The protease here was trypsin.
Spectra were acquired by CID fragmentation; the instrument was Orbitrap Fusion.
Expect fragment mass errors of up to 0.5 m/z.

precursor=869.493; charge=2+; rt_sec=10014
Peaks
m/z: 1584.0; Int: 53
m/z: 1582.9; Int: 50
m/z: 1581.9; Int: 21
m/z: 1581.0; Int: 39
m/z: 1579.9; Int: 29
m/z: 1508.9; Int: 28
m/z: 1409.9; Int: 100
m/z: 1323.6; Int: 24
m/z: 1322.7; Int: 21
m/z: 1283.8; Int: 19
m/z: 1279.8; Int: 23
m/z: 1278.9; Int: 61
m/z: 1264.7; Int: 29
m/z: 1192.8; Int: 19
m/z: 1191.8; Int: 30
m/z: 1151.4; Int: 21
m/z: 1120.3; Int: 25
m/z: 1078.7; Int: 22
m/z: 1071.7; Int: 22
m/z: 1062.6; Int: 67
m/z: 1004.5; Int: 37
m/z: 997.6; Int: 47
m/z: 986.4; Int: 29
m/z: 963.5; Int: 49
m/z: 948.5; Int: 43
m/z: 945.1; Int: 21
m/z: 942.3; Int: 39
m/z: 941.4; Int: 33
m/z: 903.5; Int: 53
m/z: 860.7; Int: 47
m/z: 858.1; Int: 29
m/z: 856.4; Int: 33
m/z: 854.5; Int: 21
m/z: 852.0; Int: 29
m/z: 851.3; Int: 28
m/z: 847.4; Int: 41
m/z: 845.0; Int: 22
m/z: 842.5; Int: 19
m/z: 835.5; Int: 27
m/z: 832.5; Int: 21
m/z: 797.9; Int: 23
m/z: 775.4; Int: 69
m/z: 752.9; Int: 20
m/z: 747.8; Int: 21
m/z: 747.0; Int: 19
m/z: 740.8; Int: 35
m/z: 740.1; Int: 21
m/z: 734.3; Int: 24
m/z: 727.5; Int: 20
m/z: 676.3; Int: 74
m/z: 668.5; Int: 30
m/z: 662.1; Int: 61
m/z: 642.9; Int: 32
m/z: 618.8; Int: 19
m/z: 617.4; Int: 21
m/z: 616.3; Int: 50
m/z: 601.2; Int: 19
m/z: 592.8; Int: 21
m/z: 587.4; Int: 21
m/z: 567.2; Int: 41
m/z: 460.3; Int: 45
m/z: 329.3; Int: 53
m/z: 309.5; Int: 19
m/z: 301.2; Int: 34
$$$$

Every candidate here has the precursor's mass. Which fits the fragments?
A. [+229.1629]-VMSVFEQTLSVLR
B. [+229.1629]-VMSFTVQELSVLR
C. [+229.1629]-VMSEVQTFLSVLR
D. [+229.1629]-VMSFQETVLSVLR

Candidate C. Matched b and y ions by option: 9 for A, 8 for B, 16 for C and 8 for D.

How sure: 0.99
Annotation:
m/z 301.2: a1
m/z 329.3: b1
m/z 460.3: b2
m/z 587.4: y5
m/z 676.3: b4
m/z 734.3: y6
m/z 775.4: b5
m/z 835.5: y7
m/z 860.7: parent-H2O++
m/z 903.5: b6
m/z 963.5: y8
m/z 1004.5: b7
m/z 1062.6: y9
m/z 1191.8: y10
m/z 1192.8: y10 isotope
m/z 1264.7: b9
m/z 1278.9: y11
m/z 1279.8: y11 isotope
m/z 1409.9: y12